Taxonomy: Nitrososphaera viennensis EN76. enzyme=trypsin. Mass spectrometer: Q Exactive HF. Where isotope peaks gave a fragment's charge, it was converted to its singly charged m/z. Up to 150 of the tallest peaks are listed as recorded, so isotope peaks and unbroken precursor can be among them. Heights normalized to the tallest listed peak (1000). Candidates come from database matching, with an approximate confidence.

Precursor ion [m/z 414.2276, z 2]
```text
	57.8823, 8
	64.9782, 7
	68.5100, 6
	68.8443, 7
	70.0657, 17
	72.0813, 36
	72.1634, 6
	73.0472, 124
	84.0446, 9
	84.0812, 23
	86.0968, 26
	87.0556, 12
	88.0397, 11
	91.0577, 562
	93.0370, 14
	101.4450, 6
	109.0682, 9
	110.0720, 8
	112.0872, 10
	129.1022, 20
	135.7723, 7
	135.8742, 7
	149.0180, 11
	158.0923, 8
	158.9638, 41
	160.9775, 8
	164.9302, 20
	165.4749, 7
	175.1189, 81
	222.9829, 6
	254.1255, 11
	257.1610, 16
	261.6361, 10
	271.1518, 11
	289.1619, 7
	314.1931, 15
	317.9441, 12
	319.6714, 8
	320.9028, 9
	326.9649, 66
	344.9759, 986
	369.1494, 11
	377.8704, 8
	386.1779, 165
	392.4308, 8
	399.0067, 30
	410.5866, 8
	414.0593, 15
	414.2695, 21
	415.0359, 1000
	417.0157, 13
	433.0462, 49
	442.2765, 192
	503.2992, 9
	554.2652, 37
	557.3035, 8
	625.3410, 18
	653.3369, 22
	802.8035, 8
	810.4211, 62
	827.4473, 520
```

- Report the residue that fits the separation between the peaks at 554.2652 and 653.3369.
  Here the gap is 99.0717, a match for valine (V) with its residue mass of 99.0684.

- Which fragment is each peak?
  - y1 +R, 175.1189
- y4 +PAV, 442.2765
- y5 +D, 557.3035
- b2 +NR, 271.1518
- b3 +D, 386.1779
- b5 +PA, 554.2652
- b6 +V, 653.3369
- y1-NH3, 158.0923
- y2-NH3, 257.1610
- b2-NH3, 254.1255
- b3-NH3, 369.1494
- a1, 87.0556
- a6, 625.3410
- p, 827.4473
- imm P, 70.0657
- imm V, 72.0813
- imm D, 88.0397
- imm R-NH3, 112.0872

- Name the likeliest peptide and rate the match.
  NRDPAVR
Probability: 90%